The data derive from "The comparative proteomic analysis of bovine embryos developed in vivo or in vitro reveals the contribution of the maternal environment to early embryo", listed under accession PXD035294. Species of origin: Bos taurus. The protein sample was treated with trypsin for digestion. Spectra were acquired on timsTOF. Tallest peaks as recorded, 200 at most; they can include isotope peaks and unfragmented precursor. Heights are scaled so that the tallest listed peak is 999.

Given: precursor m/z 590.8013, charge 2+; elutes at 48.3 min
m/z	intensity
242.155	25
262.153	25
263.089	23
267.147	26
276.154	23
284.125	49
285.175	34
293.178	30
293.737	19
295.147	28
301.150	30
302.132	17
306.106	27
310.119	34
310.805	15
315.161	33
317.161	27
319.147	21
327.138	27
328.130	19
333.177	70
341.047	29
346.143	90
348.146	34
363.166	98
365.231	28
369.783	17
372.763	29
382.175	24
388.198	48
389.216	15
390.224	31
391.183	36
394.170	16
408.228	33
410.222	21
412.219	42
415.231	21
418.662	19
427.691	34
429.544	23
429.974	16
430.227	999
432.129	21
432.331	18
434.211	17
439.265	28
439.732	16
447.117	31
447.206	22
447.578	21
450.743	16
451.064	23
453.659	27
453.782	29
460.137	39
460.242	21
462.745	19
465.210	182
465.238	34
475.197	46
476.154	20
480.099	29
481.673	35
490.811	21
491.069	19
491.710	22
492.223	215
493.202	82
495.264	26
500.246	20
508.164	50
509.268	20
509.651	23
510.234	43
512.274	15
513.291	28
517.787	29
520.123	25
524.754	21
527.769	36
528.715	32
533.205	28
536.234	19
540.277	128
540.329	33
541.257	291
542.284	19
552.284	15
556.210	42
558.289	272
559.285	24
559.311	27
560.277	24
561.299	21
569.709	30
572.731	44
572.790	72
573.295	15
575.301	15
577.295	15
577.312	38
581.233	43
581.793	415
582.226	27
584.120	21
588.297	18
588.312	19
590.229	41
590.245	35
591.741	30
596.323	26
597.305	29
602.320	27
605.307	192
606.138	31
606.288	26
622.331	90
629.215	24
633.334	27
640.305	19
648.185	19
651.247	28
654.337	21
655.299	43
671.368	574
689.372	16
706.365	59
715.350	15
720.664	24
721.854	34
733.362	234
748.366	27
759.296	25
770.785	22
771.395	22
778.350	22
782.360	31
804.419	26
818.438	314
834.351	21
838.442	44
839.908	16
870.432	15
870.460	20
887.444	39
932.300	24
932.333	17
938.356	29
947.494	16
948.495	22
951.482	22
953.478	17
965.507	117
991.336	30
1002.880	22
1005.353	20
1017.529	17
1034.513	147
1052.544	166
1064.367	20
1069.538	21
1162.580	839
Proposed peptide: QSFFLQPGEK, very strong
Calculated mass: 1179.5924 Da | Mass error: -3.7 ppm | Matched intensity: 50% | Cleavages seen: 8 of 9 | Protein: Major vault protein (MVP, Q3SYU9) | Protein positions: 306-315 | Organism: Bos taurus | Neutral mass: 1179.588 Da | Cleavage: one end was not made by the enzyme | Residues the ladder does not order: E9-K10
Annotated peaks: 276.154 (y(2)) | 284.125 (int PGE) | 315.161 (y(3)-18) | 333.177 (y(3)) | 346.143 (b(3)-17) | 363.166 (b(3)) | 382.175 (int SFF) | 389.216 (int FLQ) | 408.228 (int FFL) | 412.219 (y(4)-18) | 430.227 (y(4)) | 492.223 (b(4)-18) | 493.202 (b(4)-17) | 510.234 (b(4)) | 540.277 (y(5)-18) | 541.257 (y(5)-17) | 558.289 (y(5)) | 581.793 (precursor-18^2) | 605.307 (b(5)-18) | 606.288 (b(5)-17) | 654.337 (y(6)-17) | 671.368 (y(6)) | 733.362 (b(6)-18) | 818.438 (y(7)) | 887.444 (b(8)-18) | 947.494 (y(8)-18) | 948.495 (y(8)-17) | 965.507 (y(8)) | 1052.544 (y(9))